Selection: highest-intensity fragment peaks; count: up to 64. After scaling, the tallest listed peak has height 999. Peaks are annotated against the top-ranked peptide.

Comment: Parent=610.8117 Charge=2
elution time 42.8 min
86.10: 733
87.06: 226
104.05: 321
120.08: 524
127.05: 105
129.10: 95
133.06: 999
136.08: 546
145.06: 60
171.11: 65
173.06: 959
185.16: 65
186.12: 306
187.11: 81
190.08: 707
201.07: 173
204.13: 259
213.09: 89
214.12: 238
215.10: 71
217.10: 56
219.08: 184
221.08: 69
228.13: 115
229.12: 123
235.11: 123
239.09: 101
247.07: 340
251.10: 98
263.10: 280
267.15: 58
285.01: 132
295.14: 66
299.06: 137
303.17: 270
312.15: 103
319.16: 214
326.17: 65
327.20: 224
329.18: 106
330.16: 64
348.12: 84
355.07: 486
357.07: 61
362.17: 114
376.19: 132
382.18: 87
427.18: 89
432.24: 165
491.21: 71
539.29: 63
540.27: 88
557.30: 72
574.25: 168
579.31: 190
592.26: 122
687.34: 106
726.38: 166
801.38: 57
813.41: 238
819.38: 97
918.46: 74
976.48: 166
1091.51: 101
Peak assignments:
133.06	y1 +N
190.08	y2 +G
303.17	y3 +L
263.10	b2 +FD
362.17	b3 +V
491.21	b4 +E
592.26	b5 +T
819.38	b7 +IN
918.46	b8 +V
173.06	y2-NH3
574.25	b5-H2O
687.34	b6-H2O
801.38	b7-H2O
235.11	a2
171.11	internal LG
186.12	internal NV-CO
187.11	internal DV-CO
214.12	internal NV
215.10	internal DV
228.13	internal IN
229.12	internal VE
327.20	internal INV
329.18	internal TIN
86.10	imm. L/I
87.06	imm. N
120.08	imm. F
Sequence: FDVETINVLGN [secure]
Molecular formula: C54H85N13O19; Calculated mass: 1219.6085 Da; Mass error: +0.3 ppm; Bond coverage: 8 of 10; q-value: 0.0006; Protein: Larval serum protein 2 (Lsp2, Q24388); Position in protein: 345-355; Species: Drosophila melanogaster; Measured neutral mass: 1219.609 Da; Cleavage: one end was not made by the enzyme

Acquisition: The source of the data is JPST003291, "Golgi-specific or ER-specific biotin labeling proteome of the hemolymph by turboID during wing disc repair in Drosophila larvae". The sample originates from Drosophila melanogaster. Recorded for this sample: material: larval hemolymph; genotype: fat body Mgat2-V5-TurboID (Golgi-targeted); treatment: wing disc ablation. The peptides result from digestion with trypsin. Spectra were acquired by HCD fragmentation; the instrument was Q Exactive.